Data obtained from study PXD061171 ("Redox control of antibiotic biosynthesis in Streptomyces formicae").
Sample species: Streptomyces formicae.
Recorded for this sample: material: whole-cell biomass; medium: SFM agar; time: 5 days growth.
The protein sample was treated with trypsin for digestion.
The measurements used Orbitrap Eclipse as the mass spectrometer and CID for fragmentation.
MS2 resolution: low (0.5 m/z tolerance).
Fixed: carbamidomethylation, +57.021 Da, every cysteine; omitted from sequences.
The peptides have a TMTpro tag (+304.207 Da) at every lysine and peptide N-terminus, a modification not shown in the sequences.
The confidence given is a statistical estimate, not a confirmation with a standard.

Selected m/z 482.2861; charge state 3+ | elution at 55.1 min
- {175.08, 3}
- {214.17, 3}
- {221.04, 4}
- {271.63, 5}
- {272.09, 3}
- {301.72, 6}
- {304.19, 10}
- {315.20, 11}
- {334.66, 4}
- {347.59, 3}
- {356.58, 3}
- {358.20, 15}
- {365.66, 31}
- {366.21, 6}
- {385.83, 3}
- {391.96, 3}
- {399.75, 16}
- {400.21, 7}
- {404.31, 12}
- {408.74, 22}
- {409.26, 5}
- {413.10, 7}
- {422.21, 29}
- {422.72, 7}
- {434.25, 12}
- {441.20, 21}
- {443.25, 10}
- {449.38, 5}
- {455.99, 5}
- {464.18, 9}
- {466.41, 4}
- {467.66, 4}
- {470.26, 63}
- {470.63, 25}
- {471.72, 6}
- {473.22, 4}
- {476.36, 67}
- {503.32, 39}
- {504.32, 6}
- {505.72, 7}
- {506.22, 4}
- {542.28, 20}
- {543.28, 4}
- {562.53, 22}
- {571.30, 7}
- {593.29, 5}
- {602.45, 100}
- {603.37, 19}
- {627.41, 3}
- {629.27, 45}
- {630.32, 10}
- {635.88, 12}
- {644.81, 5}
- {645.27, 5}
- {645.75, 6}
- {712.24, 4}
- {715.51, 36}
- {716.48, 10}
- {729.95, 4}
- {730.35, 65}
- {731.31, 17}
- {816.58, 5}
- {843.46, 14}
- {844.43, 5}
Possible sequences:
1. VVVLTSTHER [high]
Molecular formula: C57[13C]7H110N16[15N]2O19
Calculated mass: 1443.8370 Da
Peak annotations: 602.45 -> b3, 476.36 -> prec-H2O^3, 730.35 -> y6, 629.27 -> y5, 503.32 -> b2, 715.51 -> b4, 365.66 -> y6^2, 422.21 -> y7^2, 408.74 -> b5^2, 562.53 -> b8-H2O^2, 441.20 -> y3, 542.28 -> y4, 603.37 -> b3 13C, 731.31 -> y6 13C, 399.75 -> b5-H2O^2, 843.46 -> y7, 404.31 -> b1, 635.88 -> b9^2, 315.20 -> y5^2, 630.32 -> y5 13C, 304.19 -> y2, 443.25 -> b6-H2O^2, 716.48 -> b4 13C, 504.32 -> b2 13C, 816.58 -> b5, 844.43 -> y7 13C, 271.63 -> y4^2, 543.28 -> y4 13C, 175.08 -> y1